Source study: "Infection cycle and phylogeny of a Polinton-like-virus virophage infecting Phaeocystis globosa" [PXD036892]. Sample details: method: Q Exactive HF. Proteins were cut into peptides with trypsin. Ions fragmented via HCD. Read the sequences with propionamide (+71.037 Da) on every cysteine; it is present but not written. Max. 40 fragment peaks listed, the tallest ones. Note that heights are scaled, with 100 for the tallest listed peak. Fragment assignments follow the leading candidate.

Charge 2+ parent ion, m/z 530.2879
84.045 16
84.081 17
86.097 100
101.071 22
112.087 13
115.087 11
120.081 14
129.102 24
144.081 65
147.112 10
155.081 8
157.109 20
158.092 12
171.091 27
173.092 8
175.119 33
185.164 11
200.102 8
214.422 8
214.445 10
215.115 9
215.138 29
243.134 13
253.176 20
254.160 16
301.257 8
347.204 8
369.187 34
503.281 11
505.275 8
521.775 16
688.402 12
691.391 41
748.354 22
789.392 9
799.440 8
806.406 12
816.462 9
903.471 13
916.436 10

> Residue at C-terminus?
R (arginine).

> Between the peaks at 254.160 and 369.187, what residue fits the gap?
The difference is 115.027, which corresponds to aspartate (D), residue mass 115.027.

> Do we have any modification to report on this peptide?
Negative.

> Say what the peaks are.
imm L/I 86.097
y6 691.391
b3 369.187
y1 175.119
imm Q 101.071
y1-H2O 157.109
precursor-NH3^2+ 521.775
b2 254.160
imm Q-NH3 84.045
imm F 120.081
imm R-NH3 112.087
y8 903.471
y7 806.406
y1-NH3 158.092
y2-NH3 215.115
y7-NH3 789.392

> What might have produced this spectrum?
RPDLQFAGR
Conf.: high

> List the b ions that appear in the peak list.
b2 and b3.

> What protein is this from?
GS catalytic domain-containing protein (PANT1444_LOCUS1735, A0A7S0DYV9, Phaeocystis antarctica), residues 240 to 248.

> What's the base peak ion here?
What appears at m/z 86.097 is imm L/I, namely the immonium ion of leucine or isoleucine.